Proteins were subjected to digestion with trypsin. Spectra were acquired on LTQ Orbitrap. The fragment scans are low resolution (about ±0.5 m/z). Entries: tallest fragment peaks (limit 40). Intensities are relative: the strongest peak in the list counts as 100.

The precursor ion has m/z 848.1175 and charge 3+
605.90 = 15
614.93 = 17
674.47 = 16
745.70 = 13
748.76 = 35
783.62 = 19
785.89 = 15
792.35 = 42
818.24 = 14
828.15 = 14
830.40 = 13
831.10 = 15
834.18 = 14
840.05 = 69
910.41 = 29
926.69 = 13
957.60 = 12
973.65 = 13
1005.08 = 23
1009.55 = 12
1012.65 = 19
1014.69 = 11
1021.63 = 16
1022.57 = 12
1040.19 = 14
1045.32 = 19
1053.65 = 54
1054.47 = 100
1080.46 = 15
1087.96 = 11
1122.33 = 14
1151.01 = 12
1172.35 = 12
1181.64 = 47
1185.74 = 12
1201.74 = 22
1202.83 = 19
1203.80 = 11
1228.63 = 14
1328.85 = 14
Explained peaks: 1053.65 (y18(2+)), 748.76 (y19(3+)), 1005.08 (y17(2+)), 1201.74 (y10), 1202.83 (y10+i), 1012.65 (b18-18(2+)), 614.93 (b11(2+)), 1021.63 (b18(2+)), 605.90 (b11-18(2+)), 1122.33 (y19(2+)), 1228.63 (b11), 973.65 (y8), 745.70 (y6)
Suggested sequence: SIVHPS(+27.99)YNSNTLNNDIMLIKLK
Match confidence: long shot
Other contenders: SIVHPSYNSNT(+27.99)LNNDIMLIKLK (long shot); SIVHPSYNS(+27.99)NTLNNDIMLIKLK (long shot)
Protein: Serine protease 1 (PRSS1, P00760)
Protein positions: 93-114